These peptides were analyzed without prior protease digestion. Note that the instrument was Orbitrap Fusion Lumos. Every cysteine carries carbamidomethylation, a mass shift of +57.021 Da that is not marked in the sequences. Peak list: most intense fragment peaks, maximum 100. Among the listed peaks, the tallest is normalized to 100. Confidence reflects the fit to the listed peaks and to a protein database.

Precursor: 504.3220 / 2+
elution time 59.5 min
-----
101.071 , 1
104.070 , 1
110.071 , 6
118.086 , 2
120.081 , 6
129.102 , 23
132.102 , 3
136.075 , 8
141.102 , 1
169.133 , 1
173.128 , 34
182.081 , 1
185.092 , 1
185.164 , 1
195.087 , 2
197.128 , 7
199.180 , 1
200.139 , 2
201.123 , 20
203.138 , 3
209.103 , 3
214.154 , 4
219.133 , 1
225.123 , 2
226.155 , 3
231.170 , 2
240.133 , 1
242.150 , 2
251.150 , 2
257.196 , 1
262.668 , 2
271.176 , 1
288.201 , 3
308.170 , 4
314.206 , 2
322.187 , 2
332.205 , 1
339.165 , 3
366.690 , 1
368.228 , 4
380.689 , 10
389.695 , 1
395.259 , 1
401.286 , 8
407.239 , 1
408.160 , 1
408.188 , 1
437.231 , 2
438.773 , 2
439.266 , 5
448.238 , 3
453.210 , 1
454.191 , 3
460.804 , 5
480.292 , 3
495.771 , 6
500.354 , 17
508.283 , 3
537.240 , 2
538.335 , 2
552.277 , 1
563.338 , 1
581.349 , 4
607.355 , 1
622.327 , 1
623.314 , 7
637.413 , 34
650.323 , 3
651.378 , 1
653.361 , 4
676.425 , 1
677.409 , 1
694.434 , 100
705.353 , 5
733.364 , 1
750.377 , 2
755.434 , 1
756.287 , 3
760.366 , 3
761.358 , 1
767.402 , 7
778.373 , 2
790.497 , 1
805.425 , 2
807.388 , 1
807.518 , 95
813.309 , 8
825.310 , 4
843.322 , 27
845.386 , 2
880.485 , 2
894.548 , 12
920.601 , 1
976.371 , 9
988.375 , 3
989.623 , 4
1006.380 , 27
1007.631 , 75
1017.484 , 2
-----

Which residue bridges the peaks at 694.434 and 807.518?
Subtraction gives 113.084, which matches the residue mass of leucine or isoleucine (L/I) (113.084).

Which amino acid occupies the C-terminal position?
Residue: leucine or isoleucine (L/I).

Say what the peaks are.
y1 +L 132.102; y2 +R 288.201; y3 +I 401.286; y4 +V 500.354; y5 +H 637.413; y6 +G 694.434; y7 +L 807.518; y8 +L 920.601; y8^2+ 460.804; b2 +SL 201.123; b3 +L 314.206; b5 +GH 508.283; b6 +V 607.355; b8^2+ +IR 438.773; y2-17 271.176; y6-17 677.409; y7-17 790.497; a2 173.128; a5 480.292; prec 1007.631; int(GH) 195.087; int(LGH) 308.170; int(LGHV) 407.239; Imm-H 110.071

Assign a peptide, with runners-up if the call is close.
SLLGHVIRL, 99%

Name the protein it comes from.
Hamartin (TSC1, Q92574, Homo sapiens), residues 91 to 99.